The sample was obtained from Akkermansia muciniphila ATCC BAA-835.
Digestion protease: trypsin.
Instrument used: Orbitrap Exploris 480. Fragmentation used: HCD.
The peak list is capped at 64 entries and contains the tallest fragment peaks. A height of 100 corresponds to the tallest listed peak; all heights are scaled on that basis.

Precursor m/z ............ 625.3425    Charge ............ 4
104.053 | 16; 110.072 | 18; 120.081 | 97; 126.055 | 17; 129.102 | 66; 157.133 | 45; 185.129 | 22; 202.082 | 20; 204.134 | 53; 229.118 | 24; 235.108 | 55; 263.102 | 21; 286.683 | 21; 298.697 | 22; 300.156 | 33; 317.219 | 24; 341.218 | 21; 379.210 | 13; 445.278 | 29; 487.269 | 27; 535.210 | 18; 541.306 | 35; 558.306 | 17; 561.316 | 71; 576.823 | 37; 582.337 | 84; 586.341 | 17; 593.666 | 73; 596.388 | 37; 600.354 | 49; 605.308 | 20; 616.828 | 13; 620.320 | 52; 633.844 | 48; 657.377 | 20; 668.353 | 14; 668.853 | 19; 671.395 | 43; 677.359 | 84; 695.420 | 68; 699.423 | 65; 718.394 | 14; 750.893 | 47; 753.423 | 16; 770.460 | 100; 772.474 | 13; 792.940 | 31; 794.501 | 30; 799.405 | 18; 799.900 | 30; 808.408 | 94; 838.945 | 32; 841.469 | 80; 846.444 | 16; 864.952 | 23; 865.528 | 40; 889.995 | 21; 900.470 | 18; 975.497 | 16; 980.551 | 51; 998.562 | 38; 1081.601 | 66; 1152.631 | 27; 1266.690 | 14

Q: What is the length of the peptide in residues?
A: Its length is 23 residues.

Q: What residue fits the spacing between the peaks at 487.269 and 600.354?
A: The difference is 113.085, which corresponds to leucine or isoleucine (L/I), residue mass 113.084.

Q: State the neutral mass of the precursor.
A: 2497.341 Da, obtained as 4 × (m/z − 1.00728).

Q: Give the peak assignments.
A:
- 204.13: y2 +GK
- 317.22: y3 +I
- 445.28: y4 +Q
- 582.34: y5 +H
- 695.42: y6 +I
- 865.53: y8 +AV
- 980.55: y9 +D
- 1081.60: y10 +T
- 541.31: y10²⁺
- 1152.63: y11 +A
- 576.82: y11²⁺
- 1266.69: y12 +N
- 633.84: y12²⁺
- 677.36: y13²⁺ +S
- 750.89: y14²⁺ +F
- 808.41: y15²⁺ +D
- 864.95: y16²⁺ +I
- 900.47: y17²⁺ +A
- 487.27: b4
- 600.35: b5 +L
- 699.42: b6 +V
- 770.46: b7 +A
- 998.56: b9 +ID
- 129.10: y1-H2O
- 668.35: y13-H2O²⁺
- 668.85: y13-NH3²⁺
- 799.41: y15-H2O²⁺
- 799.90: y15-NH3²⁺
- 157.13: internal-AI-CO
- 185.13: internal-AI
- 202.08: internal-SN
- 229.12: internal-ID
- 235.11: internal-FS
- 263.10: internal-DF
- 300.16: internal-AID
- 341.22: internal-NIL
- 379.21: internal-IHQ
- 104.05: immonium M
- 110.07: immonium H
- 120.08: immonium F

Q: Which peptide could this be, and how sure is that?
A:
1. MKNILVAIDFSNATDAVIHQIGK (firm)

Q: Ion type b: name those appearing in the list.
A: b4, b5, b6, b7 and b9.